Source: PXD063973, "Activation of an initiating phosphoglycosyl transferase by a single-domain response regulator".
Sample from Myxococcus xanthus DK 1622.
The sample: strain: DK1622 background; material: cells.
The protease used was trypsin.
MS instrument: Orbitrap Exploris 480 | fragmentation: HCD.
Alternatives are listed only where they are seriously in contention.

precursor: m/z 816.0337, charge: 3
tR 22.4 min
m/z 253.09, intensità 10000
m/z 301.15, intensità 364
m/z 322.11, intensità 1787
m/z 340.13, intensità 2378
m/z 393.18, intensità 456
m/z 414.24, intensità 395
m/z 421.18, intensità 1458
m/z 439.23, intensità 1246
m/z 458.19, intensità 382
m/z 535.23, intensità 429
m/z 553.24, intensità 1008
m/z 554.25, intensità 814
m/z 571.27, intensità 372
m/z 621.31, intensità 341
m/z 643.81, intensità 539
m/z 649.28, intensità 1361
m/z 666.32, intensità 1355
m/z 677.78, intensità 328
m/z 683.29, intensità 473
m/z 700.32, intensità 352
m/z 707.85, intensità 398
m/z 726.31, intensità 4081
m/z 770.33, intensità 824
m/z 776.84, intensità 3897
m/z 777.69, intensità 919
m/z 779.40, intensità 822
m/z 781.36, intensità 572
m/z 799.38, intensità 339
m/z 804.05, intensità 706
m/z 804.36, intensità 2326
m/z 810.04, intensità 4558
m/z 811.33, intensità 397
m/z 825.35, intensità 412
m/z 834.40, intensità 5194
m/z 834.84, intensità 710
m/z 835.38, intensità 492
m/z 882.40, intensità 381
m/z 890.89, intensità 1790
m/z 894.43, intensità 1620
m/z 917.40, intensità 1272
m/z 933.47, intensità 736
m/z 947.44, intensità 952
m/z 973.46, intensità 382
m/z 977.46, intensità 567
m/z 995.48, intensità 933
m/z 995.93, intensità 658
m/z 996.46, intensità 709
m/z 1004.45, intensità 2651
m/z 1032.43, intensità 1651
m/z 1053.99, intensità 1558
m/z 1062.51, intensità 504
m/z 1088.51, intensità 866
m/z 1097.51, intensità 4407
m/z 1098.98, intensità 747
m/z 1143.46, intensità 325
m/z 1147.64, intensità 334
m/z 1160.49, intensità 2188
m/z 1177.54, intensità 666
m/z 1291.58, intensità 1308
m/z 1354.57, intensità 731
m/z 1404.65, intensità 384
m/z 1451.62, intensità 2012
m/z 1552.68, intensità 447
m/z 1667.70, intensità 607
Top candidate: DHSVNLLDTPGHQDFSEDTYR
ID confidence: very strong
Modified residues: none
Theoretical neutral mass: 2445.0833 Da
Error: -1.6 ppm
Cleavages seen: 17 of 20
From protein: Peptide chain release factor 3 (prfC, Q1CZP6)
Species: Myxococcus xanthus
Residues whose order the peaks leave open: V4-N5, T19-R21
What each peak is: {"y3": 439.23, "y4": 554.25, "y6": 770.33, "y7": 917.40, "y8": 1032.43, "y9": 1160.49, "y10^2": 649.28, "y11": 1354.57, "y11^2": 677.78, "y12": 1451.62, "y12^2": 726.31, "y13": 1552.68, "y13^2": 776.84, "y14": 1667.70, "y15^2": 890.89, "y16^2": 947.44, "y18^2": 1053.99, "y19^2": 1097.51, "y20^3": 777.69, "b2": 253.09, "b3": 340.13, "b5": 553.24, "b6": 666.32, "b7": 779.40, "b8": 894.43, "b9": 995.48, "b12^2": 643.81, "b13^2": 707.85, "b16^2": 882.40, "y9-17": 1143.46, "y14-18^2": 825.35, "y19-18^2": 1088.51, "b3-18": 322.11, "b4-18": 421.18, "b5-18": 535.23, "b9-18": 977.46, "b18-17^2": 995.93, "precursor-18^3": 810.04, "internal-SVN": 301.15, "internal-SVNL": 414.24}